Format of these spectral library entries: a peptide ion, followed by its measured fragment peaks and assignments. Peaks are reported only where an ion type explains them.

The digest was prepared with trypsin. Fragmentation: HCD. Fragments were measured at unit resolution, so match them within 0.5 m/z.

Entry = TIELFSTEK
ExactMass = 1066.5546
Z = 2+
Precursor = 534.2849
# m/z (Th)	Height (%)	Ion
120.13	23	imm. F
147.14	5	y1
187.19	100	a2
215.17	29	b2
344.16	10	b3
377.22	3	y3
464.15	8	y4
465.22	4	y4 M+1
525.31	10	parent-18^2
611.25	16	y5
612.16	6	y5 M+1
724.32	17	y6
725.30	8	y6 M+1
835.35	9	y7-18
853.38	84	y7
854.38	39	y7 M+1
Probability: 99%